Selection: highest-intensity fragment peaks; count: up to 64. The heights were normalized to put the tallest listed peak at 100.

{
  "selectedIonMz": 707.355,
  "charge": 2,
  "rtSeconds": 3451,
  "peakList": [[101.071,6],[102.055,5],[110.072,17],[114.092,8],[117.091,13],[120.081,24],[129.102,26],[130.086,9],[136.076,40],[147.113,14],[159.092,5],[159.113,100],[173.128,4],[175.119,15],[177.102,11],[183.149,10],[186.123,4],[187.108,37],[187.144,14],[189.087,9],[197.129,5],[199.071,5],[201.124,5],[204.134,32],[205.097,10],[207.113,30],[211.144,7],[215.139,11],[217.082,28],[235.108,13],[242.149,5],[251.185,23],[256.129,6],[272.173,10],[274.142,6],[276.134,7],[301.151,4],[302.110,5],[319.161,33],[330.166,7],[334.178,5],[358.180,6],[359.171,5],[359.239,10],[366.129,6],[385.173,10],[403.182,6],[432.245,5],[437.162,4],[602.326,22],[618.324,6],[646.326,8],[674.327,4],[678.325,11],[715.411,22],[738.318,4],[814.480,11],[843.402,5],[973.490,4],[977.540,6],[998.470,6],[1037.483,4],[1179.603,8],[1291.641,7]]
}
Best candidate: AYSDYVIGADAIR
Confidence: 0.99
Formula: C63H96N16O21 | Bonds covered: 7 of 12 | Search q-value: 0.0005 | Protein match: Grasp65 (Grasp65, Q9VW57) | Species: Drosophila melanogaster | Precursor neutral mass: 1412.695 Da | Residues whose order the peaks leave open: A1-Y2, S3-D4, G8-D10, A11-I12
Interpreted peaks:
imm. Y: 136.076
y1: 175.119
a2: 207.113
b2: 235.108
internal IGA: 242.149
y3: 359.239
internal YSD: 366.129
b4: 437.162
y6: 602.326
y7: 715.411
y8: 814.480
y9: 977.540
y11: 1179.603

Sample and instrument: This one is from Drosophila melanogaster. Protein digestion was performed with trypsin. Mass spectrometer Q Exactive, fragmentation HCD.